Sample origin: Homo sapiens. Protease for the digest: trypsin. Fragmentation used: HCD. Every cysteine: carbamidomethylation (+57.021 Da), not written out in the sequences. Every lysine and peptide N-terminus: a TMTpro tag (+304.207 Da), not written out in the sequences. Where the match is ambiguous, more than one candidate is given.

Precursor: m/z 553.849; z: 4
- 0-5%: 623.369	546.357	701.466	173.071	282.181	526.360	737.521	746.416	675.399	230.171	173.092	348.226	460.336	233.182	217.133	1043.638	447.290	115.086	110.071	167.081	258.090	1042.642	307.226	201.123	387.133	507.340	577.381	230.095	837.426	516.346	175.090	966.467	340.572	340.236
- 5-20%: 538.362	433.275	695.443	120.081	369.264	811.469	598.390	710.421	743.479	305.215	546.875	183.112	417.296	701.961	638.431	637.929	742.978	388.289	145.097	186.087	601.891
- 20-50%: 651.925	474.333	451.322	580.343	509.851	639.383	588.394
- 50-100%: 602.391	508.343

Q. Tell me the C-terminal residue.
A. Lysine [K].

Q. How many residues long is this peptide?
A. The peptide is 13 residues long.

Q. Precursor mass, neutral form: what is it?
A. 2211.367 Da, calculated as (m/z − 1.00728) × 4.

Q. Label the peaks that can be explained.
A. 451.322: y1 +K; 508.343: y2 +G; 639.383: y3 +M; 710.421: y4 +A; 811.469: y5 +T; 737.521: b1 +K; 369.264: b1 2+; 474.333: b3 2+ +PI; 509.851: b4 2+ +A; 538.362: b5 2+ +G; 602.391: b6 2+ +Q; 651.925: b7 2+ +V; 701.466: b8 2+ +V; 742.978: b9-H2O 2+; 145.097: int TA-CO; 173.092: int TA; 183.112: int VT-H2O; 186.087: int GQ; 201.123: int VT; 282.181: int PIA; 305.215: intact tag; 701.961: b8 2+ isotope; 743.479: b9-H2O 2+ isotope

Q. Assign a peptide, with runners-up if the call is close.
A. KPIAGQVVTAMGK
Confidence: confident

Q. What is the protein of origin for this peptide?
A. Paxillin (PXN, P49023), residues 363 to 375.

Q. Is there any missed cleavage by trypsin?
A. Missed cleavages: none.

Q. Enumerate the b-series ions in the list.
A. b1, b3, b4, b5, b6, b7 and b8.